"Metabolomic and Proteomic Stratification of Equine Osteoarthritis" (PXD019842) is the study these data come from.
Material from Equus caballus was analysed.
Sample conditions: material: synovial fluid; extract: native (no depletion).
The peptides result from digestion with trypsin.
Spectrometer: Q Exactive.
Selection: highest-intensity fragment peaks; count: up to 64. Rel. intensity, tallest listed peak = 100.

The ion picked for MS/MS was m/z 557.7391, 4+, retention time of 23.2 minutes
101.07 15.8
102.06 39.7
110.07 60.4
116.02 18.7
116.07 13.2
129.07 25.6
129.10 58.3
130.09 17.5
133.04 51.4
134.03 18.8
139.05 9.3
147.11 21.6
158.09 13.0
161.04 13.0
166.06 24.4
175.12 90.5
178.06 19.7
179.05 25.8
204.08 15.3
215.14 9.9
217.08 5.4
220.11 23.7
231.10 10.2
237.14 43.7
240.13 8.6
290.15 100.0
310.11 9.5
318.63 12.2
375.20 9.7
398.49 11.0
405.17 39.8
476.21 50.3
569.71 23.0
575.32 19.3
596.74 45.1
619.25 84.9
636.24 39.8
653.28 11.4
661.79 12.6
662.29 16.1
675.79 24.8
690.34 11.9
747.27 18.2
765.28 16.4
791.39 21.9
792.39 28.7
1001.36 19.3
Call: VHK[Glutaryl]EC[Carbamidomethyl]C[Carbamidomethyl]HGDLLEC[Carbamidomethyl]ADDR
Estimated confidence: 0.85
Modifications: glutarylation on K3, carbamidomethylation on C5, carbamidomethylation on C6 and carbamidomethylation on C13
Chemical formula: C88H138N28O34S3
Observed mass: 2226.927 Da
Peaks accounted for: y1 = 175.12, y2 = 290.15, y3 = 405.17, y4 = 476.21, y5 = 636.24, y5²⁺ = 318.63, y6 = 765.28, b2 = 237.14, b3²⁺ = 240.13, b10²⁺ = 675.79, y1-NH3 = 158.09, y5-NH3²⁺ = 310.11, y6-H2O = 747.27, imm. E = 102.06, imm. H = 110.07, imm. C(cam) = 133.04